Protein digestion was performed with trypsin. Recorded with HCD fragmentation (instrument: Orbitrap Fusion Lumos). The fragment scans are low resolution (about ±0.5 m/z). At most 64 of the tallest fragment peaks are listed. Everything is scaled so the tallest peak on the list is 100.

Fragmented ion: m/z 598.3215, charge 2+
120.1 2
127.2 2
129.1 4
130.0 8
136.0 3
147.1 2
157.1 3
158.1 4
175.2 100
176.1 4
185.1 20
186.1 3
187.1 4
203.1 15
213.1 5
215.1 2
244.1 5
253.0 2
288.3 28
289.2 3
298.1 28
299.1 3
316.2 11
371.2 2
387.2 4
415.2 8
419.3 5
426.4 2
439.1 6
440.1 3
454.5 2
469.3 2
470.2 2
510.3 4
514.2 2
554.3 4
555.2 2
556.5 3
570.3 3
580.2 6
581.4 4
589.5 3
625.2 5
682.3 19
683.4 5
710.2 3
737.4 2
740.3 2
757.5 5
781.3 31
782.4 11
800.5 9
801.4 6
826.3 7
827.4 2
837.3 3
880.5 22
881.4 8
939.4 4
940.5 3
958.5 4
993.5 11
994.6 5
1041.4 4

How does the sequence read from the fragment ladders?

Precursor at m/z 598.3215 and 2+, hence neutral mass 1194.628 Da.

In the y series, reading runs from the C-terminus and begins at water plus a proton (19.018):
y1 175.2: +156.2 = R
y3 439.1: +263.9 = perhaps T + Y (order unknown)
y4 554.3: +115.2 = D
y5 682.3: +128.0 = K/Q
y6 781.3: +99.0 = V
y7 880.5: +99.2 = V
y8 993.5: +113.0 = L/I
Subtract the last y ion from the whole peptide (MH+): 202.1 = perhaps A + M, or D + S, or T + T (order unknown)

b series | from N-terminus | start H+ (1.007):
b2 203.1: +202.1 = perhaps A + M, or D + S, or T + T (order unknown)
b3 316.2: +113.1 = L/I
b4 415.2: +99.0 = V
b 757.5: +342.3 = perhaps R + W (order unknown)
Whole peptide (MH+, less water) minus the last b ion: 420.1 = residues left unassigned

Together the steps give <202.1>LVV(K/Q)D<263.9>R, with each open stretch written as its mass. L = Leu or Ile.

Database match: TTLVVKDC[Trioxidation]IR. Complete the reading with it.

The gap of 202.1 is TT, calculated 202.095.
The gap of 263.9 is C[Trioxidation]I, calculated 264.078.
The peptide's calculated mass is 1194.628 Da.

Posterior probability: 90%
Ions assigned: 175.2 -> y1 | 781.3 -> y6 | 298.1 -> b3-H2O | 288.3 -> y2 or a3 | 880.5 -> y7 | 185.1 -> b2-H2O | 682.3 -> y5 | 203.1 -> b2 | 782.4 -> y6 13C | 316.2 -> b3 | 993.5 -> y8 | 415.2 -> b4 | 881.4 -> y7 13C | 439.1 -> y3 | 683.4 -> y5 13C | 757.5 -> b7 | 994.6 -> y8 13C | 158.1 -> y1-NH3 | 387.2 -> a4 | 554.3 -> y4 | 157.1 -> y1-H2O